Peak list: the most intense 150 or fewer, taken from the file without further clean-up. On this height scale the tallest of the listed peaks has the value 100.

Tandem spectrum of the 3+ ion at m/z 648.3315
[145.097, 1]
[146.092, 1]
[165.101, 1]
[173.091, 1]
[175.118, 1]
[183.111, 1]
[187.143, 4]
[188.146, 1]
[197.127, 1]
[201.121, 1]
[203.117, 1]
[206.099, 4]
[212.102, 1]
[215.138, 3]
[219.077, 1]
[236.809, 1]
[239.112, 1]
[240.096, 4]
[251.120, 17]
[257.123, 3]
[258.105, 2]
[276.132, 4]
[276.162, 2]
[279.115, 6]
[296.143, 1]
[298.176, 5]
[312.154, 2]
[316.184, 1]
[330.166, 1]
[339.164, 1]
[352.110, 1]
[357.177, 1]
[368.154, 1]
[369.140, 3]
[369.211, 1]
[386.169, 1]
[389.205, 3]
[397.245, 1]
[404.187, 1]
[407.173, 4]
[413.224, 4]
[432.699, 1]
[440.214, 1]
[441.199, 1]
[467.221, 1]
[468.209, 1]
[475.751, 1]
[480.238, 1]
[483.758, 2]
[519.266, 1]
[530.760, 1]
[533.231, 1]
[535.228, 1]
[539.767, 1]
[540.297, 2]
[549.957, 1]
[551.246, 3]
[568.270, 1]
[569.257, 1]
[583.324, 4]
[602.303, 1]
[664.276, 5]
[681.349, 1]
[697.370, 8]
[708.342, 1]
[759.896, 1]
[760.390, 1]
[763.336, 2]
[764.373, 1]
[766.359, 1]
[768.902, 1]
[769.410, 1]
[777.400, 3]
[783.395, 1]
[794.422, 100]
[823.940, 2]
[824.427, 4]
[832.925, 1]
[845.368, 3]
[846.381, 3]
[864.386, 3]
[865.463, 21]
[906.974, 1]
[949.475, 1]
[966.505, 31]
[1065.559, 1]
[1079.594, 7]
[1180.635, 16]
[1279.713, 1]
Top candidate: TPGTSYEKLTSSSMGKIR, about even
Measured neutral mass: 1941.973 Da
Identified fragments: y1 = 175.118; b4-H2O = 339.164; b4 = 357.177; int(LTSS) = 389.205; b9-H2O^2 = 480.238; y9^2 = 483.758; b10^2 = 539.767; y10^2 = 540.297; y8 = 865.463; y9-NH3 = 949.475; y9 = 966.505; y10 = 1079.594

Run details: Sample organism: Homo sapiens. The study develops a BioID proximity-labelling design for endogenous p53 in which a T2A-BirA* module is knocked into the TP53 locus and a base editor converts T2A cleavage into a p53-BirA* fusion, giving isogenic control and bait populations. Endogenous-design samples are compared with forced overexpression of p53-BirA* and parental controls by label-free quantification after doxorubicin treatment, in biological triplicate. Sample details: strain: HCT116; material: cells; treatment: doxorubicin and biotin; dose: doxorubicin 1 µM; biotin 50 µM; time: 24 h; medium: McCoy's 5A with dialyzed FBS; extract: streptavidin enrichment of biotinylated proteins. Protease used: trypsin. MS used: Q Exactive. These are deconvoluted peaks, so an ion of higher charge, the precursor included, can appear at its 1+ m/z.